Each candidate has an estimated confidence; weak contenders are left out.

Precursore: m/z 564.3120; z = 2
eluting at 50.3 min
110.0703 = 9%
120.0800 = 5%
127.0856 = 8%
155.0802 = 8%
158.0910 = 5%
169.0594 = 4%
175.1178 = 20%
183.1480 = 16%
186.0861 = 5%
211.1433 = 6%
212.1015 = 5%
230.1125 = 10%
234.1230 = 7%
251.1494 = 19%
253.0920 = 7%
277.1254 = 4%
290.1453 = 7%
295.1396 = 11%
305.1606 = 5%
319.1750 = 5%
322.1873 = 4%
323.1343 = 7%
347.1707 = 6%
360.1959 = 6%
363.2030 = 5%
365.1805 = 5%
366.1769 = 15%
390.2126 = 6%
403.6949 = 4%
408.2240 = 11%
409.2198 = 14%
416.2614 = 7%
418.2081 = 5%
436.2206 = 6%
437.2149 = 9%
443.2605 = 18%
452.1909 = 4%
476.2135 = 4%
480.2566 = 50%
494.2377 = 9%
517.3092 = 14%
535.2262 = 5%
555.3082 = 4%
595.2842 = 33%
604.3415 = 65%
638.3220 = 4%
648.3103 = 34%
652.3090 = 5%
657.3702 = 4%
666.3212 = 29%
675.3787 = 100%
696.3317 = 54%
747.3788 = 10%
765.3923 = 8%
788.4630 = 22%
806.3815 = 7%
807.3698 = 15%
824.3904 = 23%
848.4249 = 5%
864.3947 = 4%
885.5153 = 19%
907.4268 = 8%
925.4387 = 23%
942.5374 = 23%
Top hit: ANGPIASTGLAR
Confidence in the match: 0.99
Alternatives: -
Modified residues: none; Formula: C47H82N16O16; Bond coverage: 8 of 11; Source protein: Methyltransferase type 12 domain-containing protein (Rv2954c, I6X5U4); Position in protein: 204-215; Measured neutral mass: 1126.609 Da; Residues the ladder does not order: A1-N2, G9-A11
Fragment ions: 675.3787 (y7) | 604.3415 (y6) | 942.5374 (y10) | 788.4630 (y8) | 175.1178 (y1) | 885.5153 (y9) | 443.2605 (y9^2) | 517.3092 (y5) | 416.2614 (y4) | 323.1343 (b4-17) | 436.2206 (b5-17) | 186.0861 (b2) | 158.0910 (a2) | 169.0594 (b2-17) | 555.3082 (precursor-18^2) | 657.3702 (y7-18)
Looks chimeric with: LHDAGATVTQTDASFR (3+), giving 251.1494 (b2) | 322.1873 (y2) | 366.1769 (b3) | 409.2198 (y3) | 437.2149 (b4) | 480.2566 (y4) | 494.2377 (b5) | 595.2842 (y5) | 666.3212 (b7) | 696.3317 (y6) | 765.3923 (b8) | 824.3904 (y7) | 925.4387 (y8)

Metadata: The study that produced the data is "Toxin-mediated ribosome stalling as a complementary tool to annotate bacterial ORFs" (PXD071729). Derived from Mycobacterium tuberculosis H37Rv. The proteins had been digested by trypsin. Acquisition instrument: Orbitrap Eclipse.